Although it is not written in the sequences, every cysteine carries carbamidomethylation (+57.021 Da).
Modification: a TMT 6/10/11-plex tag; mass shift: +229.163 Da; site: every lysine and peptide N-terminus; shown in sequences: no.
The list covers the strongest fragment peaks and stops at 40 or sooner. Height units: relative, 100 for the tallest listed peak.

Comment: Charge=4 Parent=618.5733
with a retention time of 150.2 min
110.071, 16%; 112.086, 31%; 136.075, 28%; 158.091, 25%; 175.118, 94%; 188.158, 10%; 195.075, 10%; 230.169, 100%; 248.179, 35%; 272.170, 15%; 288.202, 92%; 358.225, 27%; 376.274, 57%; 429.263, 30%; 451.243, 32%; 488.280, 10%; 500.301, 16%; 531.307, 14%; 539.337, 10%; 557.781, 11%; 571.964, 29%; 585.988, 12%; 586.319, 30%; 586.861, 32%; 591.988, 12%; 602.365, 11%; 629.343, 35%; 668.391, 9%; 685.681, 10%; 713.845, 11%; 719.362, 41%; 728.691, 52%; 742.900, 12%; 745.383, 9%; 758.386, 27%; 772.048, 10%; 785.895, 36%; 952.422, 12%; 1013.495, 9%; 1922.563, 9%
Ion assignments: 175.118 y1+ +R, 288.202 y2+ +I, 488.280 y4+ +AE, 745.383 y6+ +QE, 451.243 y7++ +R, 571.964 y14+++, 358.225 b1+ +Q, 429.263 b2+ +A, 500.301 b3+ +A, 629.343 b4+ +E, 758.386 b5+ +E, 557.781 b8++ +AER, 785.895 b12++, 685.681 b16+++, 728.691 b17+++ +E, 158.091 y1-NH3+, 1013.495 y17-NH3++, 112.086 imm(R-NH3), 230.169 cleaved tag
Matches:
1) QAAEEAERVELDRQEAEIR: 99%
Modifications: only the fixed ones
Elemental formula: C99[13C]4H172N31[15N]O38
Calculated monoisotopic mass: 2470.2615 Da
Mass error: +1.1 ppm
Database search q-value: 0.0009
Protein: Trichohyalin-plectin-homology domain-containing protein (CHLRE_02g078550v5, A0A2K3E0E3)
Position in protein: 64-82
Precursor neutral mass: 2470.264 Da

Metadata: The biological material was derived from Chlamydomonas reinhardtii. The sample: method: TMT 6-plex, Q Exactive Plus. The proteins had been digested by trypsin. Fragmentation | HCD.